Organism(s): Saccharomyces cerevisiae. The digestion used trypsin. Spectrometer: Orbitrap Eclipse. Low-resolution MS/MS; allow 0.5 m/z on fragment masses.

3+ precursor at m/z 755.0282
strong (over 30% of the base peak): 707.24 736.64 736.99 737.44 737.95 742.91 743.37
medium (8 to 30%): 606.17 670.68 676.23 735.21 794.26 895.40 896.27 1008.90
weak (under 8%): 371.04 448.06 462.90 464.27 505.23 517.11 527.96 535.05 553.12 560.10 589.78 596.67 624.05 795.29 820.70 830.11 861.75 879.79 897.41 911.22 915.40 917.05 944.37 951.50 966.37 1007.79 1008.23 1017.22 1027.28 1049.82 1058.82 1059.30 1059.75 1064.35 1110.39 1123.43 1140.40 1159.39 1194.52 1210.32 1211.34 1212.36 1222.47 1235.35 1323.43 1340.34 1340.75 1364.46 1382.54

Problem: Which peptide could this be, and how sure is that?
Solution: TETNAKPFSFSSATSTTEQTK, almost certain, 99%

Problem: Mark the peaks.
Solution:
- y4, 505.23
- y5, 606.17
- y6, 707.24
- y7, 794.26
- y8, 895.40
- y11, 1140.40
- b5, 517.11
- b10, 1123.43
- b14(2+), 735.21
- b17(2+), 879.79
- b18(2+), 944.37
- b19(2+), 1008.90
- b13-NH3(2+) or b13-H2O(2+), 676.23
- y7+i, 795.29
- y8+i, 896.27